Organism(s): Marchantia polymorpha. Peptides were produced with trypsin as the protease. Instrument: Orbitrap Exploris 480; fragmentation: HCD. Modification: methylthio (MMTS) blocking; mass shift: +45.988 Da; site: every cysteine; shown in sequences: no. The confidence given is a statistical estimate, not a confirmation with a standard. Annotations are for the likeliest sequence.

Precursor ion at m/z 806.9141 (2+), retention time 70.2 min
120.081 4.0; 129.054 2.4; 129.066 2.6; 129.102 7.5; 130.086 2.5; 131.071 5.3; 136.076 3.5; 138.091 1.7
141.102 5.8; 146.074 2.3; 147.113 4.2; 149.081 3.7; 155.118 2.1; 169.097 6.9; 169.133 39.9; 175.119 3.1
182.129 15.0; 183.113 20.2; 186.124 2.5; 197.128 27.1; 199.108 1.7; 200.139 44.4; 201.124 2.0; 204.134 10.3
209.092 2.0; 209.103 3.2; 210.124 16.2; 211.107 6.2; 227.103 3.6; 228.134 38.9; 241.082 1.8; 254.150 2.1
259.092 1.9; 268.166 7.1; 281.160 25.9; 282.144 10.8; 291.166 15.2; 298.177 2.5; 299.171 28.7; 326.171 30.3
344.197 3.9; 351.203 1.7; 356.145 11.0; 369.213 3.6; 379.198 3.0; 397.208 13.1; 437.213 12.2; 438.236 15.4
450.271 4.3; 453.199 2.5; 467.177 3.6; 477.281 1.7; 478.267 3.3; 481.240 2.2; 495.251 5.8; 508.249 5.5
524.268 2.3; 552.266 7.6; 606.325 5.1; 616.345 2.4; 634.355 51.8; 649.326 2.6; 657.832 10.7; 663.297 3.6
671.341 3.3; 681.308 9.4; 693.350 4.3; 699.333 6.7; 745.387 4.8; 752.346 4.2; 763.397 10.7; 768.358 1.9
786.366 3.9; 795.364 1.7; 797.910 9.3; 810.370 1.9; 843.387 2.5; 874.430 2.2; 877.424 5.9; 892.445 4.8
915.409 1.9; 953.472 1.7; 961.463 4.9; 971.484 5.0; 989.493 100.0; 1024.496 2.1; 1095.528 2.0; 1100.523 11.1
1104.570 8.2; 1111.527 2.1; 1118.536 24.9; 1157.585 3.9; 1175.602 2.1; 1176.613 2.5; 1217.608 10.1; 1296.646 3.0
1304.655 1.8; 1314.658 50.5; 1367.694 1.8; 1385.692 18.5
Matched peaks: 147.113 (y(1) +K), 204.134 (y(2) +G), 291.166 (y(3) +S), 438.236 (y(4) +F), 634.355 (y(6) +PV), 763.397 (y(7) +E), 892.445 (y(8) +E), 989.493 (y(9) +P), 495.251 (y(9)^2), 1118.536 (y(10) +E), 1217.608 (y(11) +V), 1314.658 (y(12) +P), 657.832 (y(12)^2), 1385.692 (y(13) +A), 693.350 (y(13)^2), 228.134 (b(2) +QV), 299.171 (b(3) +A), 1175.602 (b(11)), 129.102 (y(1)-H2O), 130.086 (y(1)-NH3), 186.124 (y(2)-H2O), 616.345 (y(6)-H2O), 745.387 (y(7)-H2O), 874.430 (y(8)-H2O), 971.484 (y(9)-H2O), 1100.523 (y(10)-H2O), 1296.646 (y(12)-H2O), 1367.694 (y(13)-H2O), 210.124 (b(2)-H2O), 211.107 (b(2)-NH3), 281.160 (b(3)-H2O), 282.144 (b(3)-NH3), 379.198 (b(4)-NH3), 477.281 (b(5)-H2O), 478.267 (b(5)-NH3), 606.325 (b(6)-H2O), 961.463 (b(9)-H2O), 1157.585 (b(11)-H2O), 1304.655 (b(12)-H2O), 200.139 (a(2)), 797.910 (p-H2O^2), 141.102 (internal-AP-CO), 169.097 (internal-AP), 169.133 (internal-PV-CO), 197.128 (internal-PV), 199.108 (internal-EP-CO), 209.092 (internal-EP-H2O), 227.103 (internal-EP), 241.082 (internal-EE-H2O), 259.092 (internal-EE), 268.166 (internal-VAP), 326.171 (internal-PVE), 344.197 (internal-PVF), 356.145 (internal-EPE), 397.208 (internal-APVE), 453.199 (internal-PEEP), 552.266 (internal-PVEPE), 681.308 (internal-PVEPEE), 699.333 (internal-PEEPVF), 120.081 (Imm-F), 1176.613 (b(11) M+1)
Proposed peptide: QVAPVEPEEPVFSGK (0.99)
Formula: C73H113N17O24; Calculated mass: 1611.8144 Da; Intensity explained: 83%; Bonds covered: 12 of 14; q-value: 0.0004; Neutral mass: 1611.814 Da; Cleavage: one end was not made by the enzyme; Residues the ladder does not order: Q1-V2, P10-V11